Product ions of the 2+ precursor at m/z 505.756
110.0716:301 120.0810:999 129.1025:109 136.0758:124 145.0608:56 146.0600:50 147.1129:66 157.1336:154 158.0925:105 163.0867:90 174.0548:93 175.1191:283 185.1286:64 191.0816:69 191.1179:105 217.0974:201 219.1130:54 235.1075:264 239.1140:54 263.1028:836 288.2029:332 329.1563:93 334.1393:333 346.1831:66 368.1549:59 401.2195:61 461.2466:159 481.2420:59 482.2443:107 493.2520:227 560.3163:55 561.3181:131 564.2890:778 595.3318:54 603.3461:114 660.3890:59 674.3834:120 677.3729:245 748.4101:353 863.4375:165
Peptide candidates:
1. FDAIAFNGR (0.99)
PTMs: none
Calculated mass: 1009.4981 Da
Backbone bonds with an ion: 7 of 8
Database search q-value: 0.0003
Residues the ladder does not order: N7-G8
Peaks accounted for: y1 (175.1191) | y3 (346.1831) | y4 (493.2520) | y5 (564.2890) | y6 (677.3729) | y7 (748.4101) | y8 (863.4375) | b2 (263.1028) | b3 (334.1393) | y1-NH3 (158.0925) | y3-NH3 (329.1563) | a2 (235.1075) | internal AI-CO (157.1336) | internal AI (185.1286) | internal AF-CO (191.1179) | internal AF (219.1130) | imm. F (120.0810)

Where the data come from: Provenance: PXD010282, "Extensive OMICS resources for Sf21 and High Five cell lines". The study's record names Spodoptera frugiperda and Trichoplusia ni. Conditions of this sample: strain: Sf21; material: cells; extract: tryptic peptides, high pH reversed-phase prefractionated; method: MaxQuant Andromeda peak list, HCD FTMS. Protease: trypsin. The peak lists were processed by MaxQuant, which moves fragments of known charge to their 1+ m/z.